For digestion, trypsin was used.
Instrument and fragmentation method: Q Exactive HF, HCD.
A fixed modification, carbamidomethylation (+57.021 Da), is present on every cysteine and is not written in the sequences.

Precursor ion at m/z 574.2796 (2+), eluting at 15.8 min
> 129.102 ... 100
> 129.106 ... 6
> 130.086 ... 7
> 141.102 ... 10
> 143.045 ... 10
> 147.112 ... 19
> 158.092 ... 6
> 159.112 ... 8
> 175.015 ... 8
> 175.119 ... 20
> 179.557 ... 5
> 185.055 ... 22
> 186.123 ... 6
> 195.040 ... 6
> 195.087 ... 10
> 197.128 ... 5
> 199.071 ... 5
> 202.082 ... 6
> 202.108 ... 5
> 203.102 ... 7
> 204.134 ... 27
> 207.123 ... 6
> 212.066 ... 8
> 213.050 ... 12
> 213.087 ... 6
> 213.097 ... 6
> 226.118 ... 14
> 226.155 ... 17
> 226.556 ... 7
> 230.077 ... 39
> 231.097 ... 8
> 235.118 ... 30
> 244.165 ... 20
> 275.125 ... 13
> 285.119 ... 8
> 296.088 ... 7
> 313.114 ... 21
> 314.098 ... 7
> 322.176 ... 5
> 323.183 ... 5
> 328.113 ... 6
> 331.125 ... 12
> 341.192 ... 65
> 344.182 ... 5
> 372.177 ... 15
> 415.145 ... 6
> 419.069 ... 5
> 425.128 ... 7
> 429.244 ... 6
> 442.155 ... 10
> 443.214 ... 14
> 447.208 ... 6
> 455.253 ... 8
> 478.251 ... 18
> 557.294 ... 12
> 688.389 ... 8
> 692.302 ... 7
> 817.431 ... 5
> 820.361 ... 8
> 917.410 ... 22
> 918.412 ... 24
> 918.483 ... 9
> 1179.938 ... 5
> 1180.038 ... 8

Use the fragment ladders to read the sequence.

Taking the precursor at m/z 574.2796 with its charge of 2+, we get a neutral mass of 1146.545 Da.

y-ion ladder, read starting at the C-terminus, from H2O plus a proton (19.018):
y1 147.112: +128.094 = K
y2 204.134: +57.022 = G
y3 341.192: +137.058 = H
y4 478.251: +137.059 = H
y6 688.389: +210.138 = possibly L/I + P
y7 817.431: +129.042 = E
y8 918.483: +101.052 = T
Last y ion to MH+: 229.07 = possibly D + N

b ladder, read from the N-terminal end, beginning with a proton (1.007):
b2 230.077: +229.070 = possibly D + N
b3 331.125: +101.048 = T

Putting the steps together: {229.070}TE{210.138}HHGK. This is not a full sequence.

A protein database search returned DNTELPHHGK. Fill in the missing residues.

229.070: DN, 229.070 by calculation
210.138: LP, 210.137 by calculation
Peptide mass: 1146.542 Da (calculated).

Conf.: 99%
Peak annotations: 147.112 (y1) | 204.134 (y2) | 341.192 (y3) | 478.251 (y4) | 688.389 (y6) | 817.431 (y7) | 918.483 (y8) | 230.077 (b2) | 331.125 (b3) | 129.102 (y1-H2O) | 130.086 (y1-NH3) | 186.123 (y2-H2O) | 323.183 (y3-H2O) | 212.066 (b2-H2O) | 213.050 (b2-NH3) | 313.114 (b3-H2O) | 314.098 (b3-NH3) | 442.155 (b4-H2O) | 202.082 (a2) | 344.182 (int(TEL)) | 372.177 (int(PHH))